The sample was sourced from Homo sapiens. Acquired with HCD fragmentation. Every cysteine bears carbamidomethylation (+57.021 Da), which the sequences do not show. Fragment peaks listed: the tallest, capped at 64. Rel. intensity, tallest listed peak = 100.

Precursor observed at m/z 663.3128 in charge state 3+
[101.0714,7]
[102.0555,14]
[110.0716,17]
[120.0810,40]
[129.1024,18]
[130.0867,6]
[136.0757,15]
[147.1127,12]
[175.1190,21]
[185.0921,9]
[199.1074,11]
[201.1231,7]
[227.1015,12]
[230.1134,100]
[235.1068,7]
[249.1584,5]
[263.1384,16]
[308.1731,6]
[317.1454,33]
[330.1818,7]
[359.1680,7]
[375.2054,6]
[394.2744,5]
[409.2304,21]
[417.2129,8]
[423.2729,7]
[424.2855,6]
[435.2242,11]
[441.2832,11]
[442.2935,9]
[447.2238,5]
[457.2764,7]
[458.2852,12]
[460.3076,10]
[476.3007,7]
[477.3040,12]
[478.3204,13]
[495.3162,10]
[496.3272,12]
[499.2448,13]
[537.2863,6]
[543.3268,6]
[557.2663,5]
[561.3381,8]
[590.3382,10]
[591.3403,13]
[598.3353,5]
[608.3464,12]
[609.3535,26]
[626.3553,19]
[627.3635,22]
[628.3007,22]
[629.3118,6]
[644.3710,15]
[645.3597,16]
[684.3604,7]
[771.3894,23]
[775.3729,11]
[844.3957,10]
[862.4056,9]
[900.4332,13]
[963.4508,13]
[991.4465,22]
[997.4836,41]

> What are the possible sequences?
- SRDPTAFSEPESFQPHR: 99%

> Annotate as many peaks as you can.
| m/z | ion |
|---|---|
| 997.48 | y(8) |
| 120.08 | imm. F |
| 771.39 | y(6) |
| 991.45 | b(9) |
| 628.30 | b(6) |
| 409.23 | y(3) |
| 175.12 | y(1) |
| 110.07 | imm. H |
| 102.06 | imm. E |
| 963.45 | a(9) |
| 499.24 | y(8)++ |
| 900.43 | y(7) |
| 775.37 | b(7) |
| 844.40 | b(8)-H2O |
| 862.41 | b(8) |
| 417.21 | int. PTAF |
| 684.36 | y(5) |
| 101.07 | imm. Q |
| 359.17 | b(3) |
| 537.29 | y(4) |
| 557.27 | b(5) |

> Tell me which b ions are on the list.
b3, b5, b6, b7, b8 and b9.

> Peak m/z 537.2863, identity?
The ion at m/z 537.2863 is y(4), corresponding to the last 4 residues (QPHR), charge 1+.

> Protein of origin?
Sterol 26-hydroxylase, mitochondrial (CYP27A1, Q02318), residues 432 to 448.

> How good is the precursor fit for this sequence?
Calculated m/z: 663.3134; error: -0.9 ppm.